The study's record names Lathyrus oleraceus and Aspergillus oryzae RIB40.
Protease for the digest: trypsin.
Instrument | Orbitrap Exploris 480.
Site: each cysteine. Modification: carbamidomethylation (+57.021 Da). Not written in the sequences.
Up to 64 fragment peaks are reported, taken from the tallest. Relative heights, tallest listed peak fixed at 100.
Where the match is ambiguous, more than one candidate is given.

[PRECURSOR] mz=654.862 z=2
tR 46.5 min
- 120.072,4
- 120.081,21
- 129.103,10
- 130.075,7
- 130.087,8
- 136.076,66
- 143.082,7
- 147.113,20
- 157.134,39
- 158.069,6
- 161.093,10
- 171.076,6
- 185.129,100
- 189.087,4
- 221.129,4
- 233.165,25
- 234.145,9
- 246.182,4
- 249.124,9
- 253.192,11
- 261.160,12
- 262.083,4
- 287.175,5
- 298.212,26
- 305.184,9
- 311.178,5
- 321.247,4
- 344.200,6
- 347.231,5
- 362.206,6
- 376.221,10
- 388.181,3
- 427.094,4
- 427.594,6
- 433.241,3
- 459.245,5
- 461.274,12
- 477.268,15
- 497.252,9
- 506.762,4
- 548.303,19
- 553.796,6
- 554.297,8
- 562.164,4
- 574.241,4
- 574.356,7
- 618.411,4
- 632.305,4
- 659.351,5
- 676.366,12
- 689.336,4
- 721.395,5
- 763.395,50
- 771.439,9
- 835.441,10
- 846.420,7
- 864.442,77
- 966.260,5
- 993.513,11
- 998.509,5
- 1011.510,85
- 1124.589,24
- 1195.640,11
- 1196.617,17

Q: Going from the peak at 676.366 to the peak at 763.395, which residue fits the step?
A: The interval measures 87.029 and matches serine (S), residue mass 87.032.

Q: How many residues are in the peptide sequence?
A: Residues: 13.

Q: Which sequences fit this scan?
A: IAIFTSQATAASK (confidence 0.99)

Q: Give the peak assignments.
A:
147.113,y1
234.145,y2
305.184,y3
376.221,y4
477.268,y5
548.303,y6
676.366,y7
763.395,y8
864.442,y9
1011.510,y10
1124.589,y11
1195.640,y12
185.129,b2
298.212,b3
129.103,y1-H2O
130.087,y1-NH3
287.175,y3-H2O
497.252,y10-H2O++
553.796,y11-H2O++
157.134,a2
143.082,int. AA
161.093,int. TS-CO
171.076,int. TS-H2O
189.087,int. TS
221.129,int. FT-CO
233.165,int. IF-CO
249.124,int. FT
261.160,int. IF
362.206,int. IFT
388.181,int. TSQA
433.241,int. AIFT
120.081,Imm-F
554.297,y11-H2O++ 13C

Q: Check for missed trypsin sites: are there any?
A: It has none.

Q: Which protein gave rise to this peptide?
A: DNA, SC009 (AO090009000026, Q2UV88, Aspergillus oryzae), residues 36 to 48.